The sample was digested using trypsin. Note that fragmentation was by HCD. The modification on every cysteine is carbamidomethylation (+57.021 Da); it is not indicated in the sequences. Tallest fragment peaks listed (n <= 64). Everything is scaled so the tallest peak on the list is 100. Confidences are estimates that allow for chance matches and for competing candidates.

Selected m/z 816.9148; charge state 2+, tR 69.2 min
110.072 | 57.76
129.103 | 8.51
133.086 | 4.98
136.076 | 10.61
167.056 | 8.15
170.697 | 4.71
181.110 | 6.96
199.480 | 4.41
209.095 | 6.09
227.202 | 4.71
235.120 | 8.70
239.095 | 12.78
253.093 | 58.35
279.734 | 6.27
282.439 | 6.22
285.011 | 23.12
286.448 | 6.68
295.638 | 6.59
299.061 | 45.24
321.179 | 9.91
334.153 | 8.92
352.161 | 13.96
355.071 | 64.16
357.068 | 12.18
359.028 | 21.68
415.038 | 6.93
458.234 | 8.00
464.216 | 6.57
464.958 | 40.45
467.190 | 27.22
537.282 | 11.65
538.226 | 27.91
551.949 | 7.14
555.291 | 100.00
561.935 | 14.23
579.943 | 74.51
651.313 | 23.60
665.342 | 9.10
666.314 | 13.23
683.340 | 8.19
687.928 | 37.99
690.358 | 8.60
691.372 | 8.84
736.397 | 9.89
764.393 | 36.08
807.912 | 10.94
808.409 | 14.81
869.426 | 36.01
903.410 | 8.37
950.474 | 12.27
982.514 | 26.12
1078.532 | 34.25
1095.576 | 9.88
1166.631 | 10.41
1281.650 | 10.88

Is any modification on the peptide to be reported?
Modifications to report: none.

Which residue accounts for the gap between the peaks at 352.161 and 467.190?
They sit 115.029 apart, and that matches aspartate (D) (residue mass 115.027).

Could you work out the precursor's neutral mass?
1631.815 Da [(m/z − 1.00728) × 2].

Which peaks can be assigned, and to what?
- y3 +SSK, 321.179
- y4 +H, 458.234
- y5 +P, 555.291
- y6 +Q, 683.340
- y7 +W, 869.426
- y8 +L, 982.514
- y10 +AL, 1166.631
- y11 +D, 1281.650
- b2 +HD, 253.093
- b3 +V, 352.161
- b4 +D, 467.190
- b5 +A, 538.226
- b6 +L, 651.313
- b7 +L, 764.393
- b8 +W, 950.474
- b9 +Q, 1078.532
- y1-H2O, 129.103
- y5-H2O, 537.282
- y6-H2O, 665.342
- y6-NH3, 666.314
- b3-H2O, 334.153
- a7, 736.397
- prec-H2O 2+, 807.912
- prec-NH3 2+, 808.409
- internal-PH, 235.120
- H immonium, 110.072

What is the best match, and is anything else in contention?
HDVDALLWQPHSSK
How sure: very strong, 99%

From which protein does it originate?
NudC domain-containing protein 1 (NUDCD1, Q96RS6), residues 459 to 472.